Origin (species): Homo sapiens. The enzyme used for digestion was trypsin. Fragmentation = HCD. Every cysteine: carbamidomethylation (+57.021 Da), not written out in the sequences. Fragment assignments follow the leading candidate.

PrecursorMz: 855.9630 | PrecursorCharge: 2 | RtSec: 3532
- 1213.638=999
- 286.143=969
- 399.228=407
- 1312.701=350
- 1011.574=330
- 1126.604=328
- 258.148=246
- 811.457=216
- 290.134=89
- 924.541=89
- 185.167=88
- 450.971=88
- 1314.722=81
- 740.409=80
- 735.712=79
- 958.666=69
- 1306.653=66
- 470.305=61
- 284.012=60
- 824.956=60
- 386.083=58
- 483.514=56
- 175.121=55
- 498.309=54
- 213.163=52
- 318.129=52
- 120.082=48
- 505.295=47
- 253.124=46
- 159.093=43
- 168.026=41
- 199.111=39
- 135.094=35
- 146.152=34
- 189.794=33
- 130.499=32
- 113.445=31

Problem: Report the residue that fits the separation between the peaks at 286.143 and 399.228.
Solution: The peaks are 113.085 apart, matching leucine or isoleucine (L/I) with residue mass 113.084.

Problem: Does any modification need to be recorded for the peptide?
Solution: Yes, specifically deamidation on N7.

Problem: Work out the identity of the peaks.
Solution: 175.121 y1 | 740.409 y6 | 811.457 y7 | 924.541 y8 | 1011.574 y9 | 1126.604 y10 | 1213.638 y11 | 1312.701 y12 | 286.143 b3 | 399.228 b4 | 258.148 a3 | 185.167 int(LV-CO) | 213.163 int(LV) | 120.082 imm F

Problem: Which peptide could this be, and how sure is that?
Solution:
1. DGILVSN(deam)SLAAFAYIR: 99%

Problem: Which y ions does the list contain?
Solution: y1, y6, y7, y8, y9, y10, y11 and y12.

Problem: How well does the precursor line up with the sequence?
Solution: The theoretical m/z is 855.9567, which gives an error of +7.4 ppm.